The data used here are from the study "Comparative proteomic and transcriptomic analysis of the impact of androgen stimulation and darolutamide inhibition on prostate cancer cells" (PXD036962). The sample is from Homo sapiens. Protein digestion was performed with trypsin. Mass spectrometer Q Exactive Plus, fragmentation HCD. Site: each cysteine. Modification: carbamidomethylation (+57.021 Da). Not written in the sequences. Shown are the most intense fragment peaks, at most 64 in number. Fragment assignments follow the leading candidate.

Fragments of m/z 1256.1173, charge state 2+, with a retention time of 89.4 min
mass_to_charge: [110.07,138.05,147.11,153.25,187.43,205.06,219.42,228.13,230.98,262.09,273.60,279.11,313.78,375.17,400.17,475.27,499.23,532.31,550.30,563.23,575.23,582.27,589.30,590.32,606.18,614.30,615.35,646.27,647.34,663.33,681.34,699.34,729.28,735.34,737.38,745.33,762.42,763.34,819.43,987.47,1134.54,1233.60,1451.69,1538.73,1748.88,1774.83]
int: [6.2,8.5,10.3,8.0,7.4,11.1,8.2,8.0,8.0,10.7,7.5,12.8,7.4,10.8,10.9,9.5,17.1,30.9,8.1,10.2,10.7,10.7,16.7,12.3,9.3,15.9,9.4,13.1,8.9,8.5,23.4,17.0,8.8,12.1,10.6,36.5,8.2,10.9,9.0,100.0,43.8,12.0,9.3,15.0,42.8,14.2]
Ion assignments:
| m/z | ion |
|---|---|
| 147.11 | y_1 |
| 532.31 | y_5 |
| 647.34 | y_6 |
| 987.47 | y_9 |
| 1134.54 | y_10 |
| 1233.60 | y_11 |
| 1451.69 | y_13 |
| 1538.73 | y_14 |
| 1748.88 | y_16 |
| 228.13 | b_3 |
| 375.17 | b_4 |
| 563.23 | b_6 |
| 763.34 | b_8 |
| 499.23 | b_6-CH4SO |
| 646.27 | b_7-H2O |
| 699.34 | b_8-CH4SO |
| 745.33 | b_8-H2O |
| 205.06 | int. GM(ox) |
| 262.09 | int. GM(ox)G |
| 615.35 | int. PISFAV |
Proposed peptide: GIGM(ox)GMTVPISFAVFPNEDGSLQK 80% or GIGMGM(ox)TVPISFAVFPNEDGSLQK 15%
The doubt is over which residue is modified.
Protein: Heme-binding protein 1 (HEBP1, Q9NRV9)
Protein positions: 73-96